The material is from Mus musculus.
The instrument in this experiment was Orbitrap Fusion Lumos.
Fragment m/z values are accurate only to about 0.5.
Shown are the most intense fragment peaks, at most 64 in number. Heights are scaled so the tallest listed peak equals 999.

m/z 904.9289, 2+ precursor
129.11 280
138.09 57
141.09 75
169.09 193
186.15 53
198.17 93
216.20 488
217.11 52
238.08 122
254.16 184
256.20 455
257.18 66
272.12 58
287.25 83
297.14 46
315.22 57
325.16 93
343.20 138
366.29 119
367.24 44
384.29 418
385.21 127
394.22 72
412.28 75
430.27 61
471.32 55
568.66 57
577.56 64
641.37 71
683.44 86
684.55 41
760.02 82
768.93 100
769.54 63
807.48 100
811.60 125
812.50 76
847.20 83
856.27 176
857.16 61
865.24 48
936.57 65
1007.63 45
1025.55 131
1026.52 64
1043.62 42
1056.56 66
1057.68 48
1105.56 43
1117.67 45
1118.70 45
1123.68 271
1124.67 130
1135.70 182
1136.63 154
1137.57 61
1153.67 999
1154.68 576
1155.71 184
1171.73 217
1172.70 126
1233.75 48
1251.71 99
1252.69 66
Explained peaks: {"1251.71": "y(12)", "272.12": "b(3) +SSP", "343.20": "b(4) +A", "430.27": "b(5) +S", "129.11": "y(1)-H2O", "287.25": "y(3)-H3PO4", "471.32": "y(5)-H3PO4", "811.60": "y(8)-H3PO4", "1153.67": "y(12)-H3PO4", "1233.75": "y(12)-H2O", "254.16": "b(3)-H2O", "325.16": "b(4)-H2O", "412.28": "b(5)-H2O", "315.22": "a(4)", "856.27": "parent-H3PO4++", "1252.69": "y(12) 13C"}
Likeliest peptide: SSPASKPGSTPSRPSS(ph)AK
Estimated confidence: likely
Runners-up: SSPASKPGSTPSRPS(ph)SAK - long shot; SSPASKPGSTPS(ph)RPSSAK - long shot
The doubt is over which residue is modified.
Protein's organism: Mus musculus